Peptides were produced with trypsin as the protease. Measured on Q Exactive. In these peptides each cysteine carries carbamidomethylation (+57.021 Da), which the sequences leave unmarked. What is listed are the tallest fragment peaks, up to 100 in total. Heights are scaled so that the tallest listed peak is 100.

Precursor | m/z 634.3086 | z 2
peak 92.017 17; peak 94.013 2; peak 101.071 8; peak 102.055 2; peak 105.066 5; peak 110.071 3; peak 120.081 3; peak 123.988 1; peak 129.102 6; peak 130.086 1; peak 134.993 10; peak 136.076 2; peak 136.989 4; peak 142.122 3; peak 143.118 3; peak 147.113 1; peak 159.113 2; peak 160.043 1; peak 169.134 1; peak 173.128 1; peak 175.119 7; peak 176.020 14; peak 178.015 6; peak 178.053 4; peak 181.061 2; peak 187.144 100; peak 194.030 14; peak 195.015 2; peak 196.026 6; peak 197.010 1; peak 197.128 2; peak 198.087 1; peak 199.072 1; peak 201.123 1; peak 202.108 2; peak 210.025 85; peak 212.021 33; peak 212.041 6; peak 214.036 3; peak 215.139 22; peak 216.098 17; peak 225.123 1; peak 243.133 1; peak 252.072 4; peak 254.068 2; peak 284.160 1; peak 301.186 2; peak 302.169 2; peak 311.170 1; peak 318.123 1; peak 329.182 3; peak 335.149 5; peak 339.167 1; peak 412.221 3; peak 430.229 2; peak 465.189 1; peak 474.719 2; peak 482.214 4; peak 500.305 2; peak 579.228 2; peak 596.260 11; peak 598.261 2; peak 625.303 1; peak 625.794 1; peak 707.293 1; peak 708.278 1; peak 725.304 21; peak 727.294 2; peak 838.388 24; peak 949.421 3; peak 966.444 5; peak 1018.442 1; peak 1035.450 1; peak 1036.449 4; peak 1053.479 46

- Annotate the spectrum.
  175.12 y1 +R
335.15 y2 +C
482.21 y3 +F
596.26 y4 +N
725.30 y5 +E
838.39 y6 +L
966.44 y7 +Q
1053.48 y8 +S
215.14 b2 +TI
302.17 b3 +S
430.23 b4 +Q
318.12 y2-NH3
465.19 y3-NH3
579.23 y4-NH3
707.29 y5-H2O
708.28 y5-NH3
949.42 y7-NH3
474.72 y7-H2O²⁺
1036.45 y8-NH3
197.13 b2-H2O
284.16 b3-H2O
412.22 b4-H2O
187.14 a2
625.30 prec-H2O²⁺
625.79 prec-NH3²⁺
173.13 int(IS-CO)
198.09 int(SQ-H2O)
201.12 int(IS)
216.10 int(SQ)
225.12 int(LE-H2O)
243.13 int(LE)
311.17 int(ISQ-H2O)
329.18 int(ISQ)
101.07 immonium Q
102.06 immonium E
120.08 immonium F

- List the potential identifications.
  1) TISQLENFCR, secure

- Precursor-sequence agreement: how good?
  Referenced to the computed m/z of 634.3086, the error is 0.0 ppm.

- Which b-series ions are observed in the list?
  b2, b3 and b4.